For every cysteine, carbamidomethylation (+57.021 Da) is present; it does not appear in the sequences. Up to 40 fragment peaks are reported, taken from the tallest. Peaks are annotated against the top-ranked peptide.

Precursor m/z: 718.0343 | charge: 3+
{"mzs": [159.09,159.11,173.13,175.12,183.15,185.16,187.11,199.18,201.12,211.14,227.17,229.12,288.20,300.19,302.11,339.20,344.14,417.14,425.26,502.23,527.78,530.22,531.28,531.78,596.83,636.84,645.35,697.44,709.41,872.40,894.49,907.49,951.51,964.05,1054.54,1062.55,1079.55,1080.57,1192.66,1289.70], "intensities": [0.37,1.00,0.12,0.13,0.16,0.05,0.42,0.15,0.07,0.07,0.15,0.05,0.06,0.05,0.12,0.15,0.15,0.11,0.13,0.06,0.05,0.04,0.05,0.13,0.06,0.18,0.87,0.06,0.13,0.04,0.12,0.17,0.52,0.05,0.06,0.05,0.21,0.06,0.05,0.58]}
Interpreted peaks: y1 at 175.12; y2 at 288.20; y3 at 425.26; y6 at 709.41; y8 at 894.49; y9 at 951.51; y10 at 1079.55; y11 at 1192.66; y11^2 at 596.83; y12 at 1289.70; y12^2 at 645.35; b2 at 187.11; b3 at 300.19; y10-17 at 1062.55; y10-17^2 at 531.78; y12-17^2 at 636.84; a2 at 159.11; int. PL-28 at 183.15; int. LD-28 at 201.12; int. PL at 211.14; int. LD at 229.12; int. DW at 302.11; int. PLQ at 339.20; int. LDD at 344.14; int. DDW at 417.14; int. LDDW at 530.22; imm W at 159.09
Possible sequences:
#1 SVLDDWFPLQGGQGQVHLR (prob. 99%)
Modifications: none; Chemical formula: C97H146N28O28; Error: -2.4 ppm; Bonds covered: 11 of 18; Source protein: Extended synaptotagmin-1 (ESYT1, Q9BSJ8); Location: 427-445; Measured neutral mass: 2151.081 Da; Order taken from the database: S1-V2, D4-F7, G12-Q13, G14-V16

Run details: This one is from Homo sapiens. Experimental condition: run type: fraction series; material: primary fibroblasts, quiescent; genotype: mixed 1:1: Atg5 knockout and wild type with vector; method: SILAC 13C6 Arg/Lys heavy (wild type) vs light (Atg5-/-), high-pH fractionation, Q Exactive; silac mix: heavy wild type plus vector, light Atg5-/-; fraction: fraction 7. For these spectra the fragmentation method was HCD.